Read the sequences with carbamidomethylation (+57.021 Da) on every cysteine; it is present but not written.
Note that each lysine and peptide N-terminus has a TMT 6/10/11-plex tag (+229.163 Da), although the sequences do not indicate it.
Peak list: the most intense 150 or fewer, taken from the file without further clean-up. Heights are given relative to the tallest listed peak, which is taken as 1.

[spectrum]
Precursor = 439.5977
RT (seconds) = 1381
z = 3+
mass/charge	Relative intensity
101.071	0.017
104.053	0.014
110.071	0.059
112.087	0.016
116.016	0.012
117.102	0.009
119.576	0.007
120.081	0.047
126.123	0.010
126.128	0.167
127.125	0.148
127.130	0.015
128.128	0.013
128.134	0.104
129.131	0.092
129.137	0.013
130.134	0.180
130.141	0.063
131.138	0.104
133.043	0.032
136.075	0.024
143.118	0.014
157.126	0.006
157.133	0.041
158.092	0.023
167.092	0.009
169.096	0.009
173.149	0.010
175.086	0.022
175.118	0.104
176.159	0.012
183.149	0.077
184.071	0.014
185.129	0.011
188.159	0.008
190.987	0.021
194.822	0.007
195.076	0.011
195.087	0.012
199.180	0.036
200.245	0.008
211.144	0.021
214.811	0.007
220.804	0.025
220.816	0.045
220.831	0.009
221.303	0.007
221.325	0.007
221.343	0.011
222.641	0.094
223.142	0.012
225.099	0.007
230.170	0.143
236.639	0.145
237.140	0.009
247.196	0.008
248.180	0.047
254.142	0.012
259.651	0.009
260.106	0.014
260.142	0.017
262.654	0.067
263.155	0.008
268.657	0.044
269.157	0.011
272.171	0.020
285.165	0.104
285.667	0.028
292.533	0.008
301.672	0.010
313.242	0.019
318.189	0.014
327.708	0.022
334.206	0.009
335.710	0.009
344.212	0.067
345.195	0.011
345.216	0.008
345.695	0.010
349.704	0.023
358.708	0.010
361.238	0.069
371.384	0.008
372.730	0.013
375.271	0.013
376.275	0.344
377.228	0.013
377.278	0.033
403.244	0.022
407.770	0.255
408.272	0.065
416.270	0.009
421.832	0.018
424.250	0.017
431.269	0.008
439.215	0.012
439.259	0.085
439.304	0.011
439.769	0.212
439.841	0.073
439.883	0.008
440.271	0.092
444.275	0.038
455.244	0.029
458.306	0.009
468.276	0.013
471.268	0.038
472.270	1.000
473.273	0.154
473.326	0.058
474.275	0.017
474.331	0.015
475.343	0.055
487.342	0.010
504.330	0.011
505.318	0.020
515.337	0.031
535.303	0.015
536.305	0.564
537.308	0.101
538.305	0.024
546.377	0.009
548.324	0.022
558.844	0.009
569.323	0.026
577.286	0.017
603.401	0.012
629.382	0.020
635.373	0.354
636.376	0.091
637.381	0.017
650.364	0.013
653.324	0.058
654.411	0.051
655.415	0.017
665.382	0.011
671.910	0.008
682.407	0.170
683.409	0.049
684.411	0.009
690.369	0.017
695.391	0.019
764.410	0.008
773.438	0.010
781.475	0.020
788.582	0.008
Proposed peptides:
1. NQPLVCK: secure, 99%
Formula: C52[13C]8H103N13[15N]2O15S; Monoisotopic mass: 1315.7688 Da; Intensity explained: 61%; Bond coverage: 6 of 6; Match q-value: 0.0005; Source protein: Transcriptional regulator (DQK91_08620, A0A6P1ZL39); Protein positions: 101-107; Protein's organism: Oceanidesulfovibrio marinus; Precursor neutral mass: 1315.771 Da; Residues the ladder does not order: none
Annotation: 376.275: y1; 536.305: y2; 268.657: y2++; 635.373: y3; 318.189: y3++; 344.212: b1; 472.270: b2; 569.323: b3; 682.407: b4; 781.475: b5; 260.142: y2-NH3++; 455.244: b2-NH3; 665.382: b4-NH3; 444.275: a2; 654.411: a4; 183.149: int PL-CO; 211.144: int PL; 260.106: int VC; 101.071: Q immonium; 133.043: C(cam) immonium; 230.170: tag ion; 126.123: reporter; 126.128: reporter; 127.125: reporter; 127.130: reporter; 128.128: reporter; 128.134: reporter; 129.131: reporter; 129.137: reporter; 130.134: reporter; 130.141: reporter; 131.138: reporter; 269.157: y2++ iso1; 345.216: b1 iso1; 377.278: y1 iso1; 473.273: b2 iso1; 474.275: b2 iso2; 537.308: y2 iso1; 636.376: y3 iso1; 637.381: y3 iso2; 655.415: a4 iso1; 683.409: b4 iso1; 684.411: b4 iso2
Another precursor seems to contribute: VSVNSGAVK, 3+, precursor 440.27. Ions: 416.270: b2; 475.343: y2; 515.337: b3; 546.377: y3; 603.401: y4; 629.382: b4; 773.438: b6

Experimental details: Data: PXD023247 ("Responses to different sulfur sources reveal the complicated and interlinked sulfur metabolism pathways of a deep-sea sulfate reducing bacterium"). The biological source of the sample is Oceanidesulfovibrio marinus. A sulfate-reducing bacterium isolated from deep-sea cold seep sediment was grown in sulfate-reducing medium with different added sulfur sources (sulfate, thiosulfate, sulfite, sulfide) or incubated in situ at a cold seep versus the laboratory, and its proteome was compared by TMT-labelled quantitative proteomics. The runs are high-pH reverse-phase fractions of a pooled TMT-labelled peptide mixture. The peptides result from digestion with trypsin. MS2 spectra: HCD, acquired on Q Exactive Plus.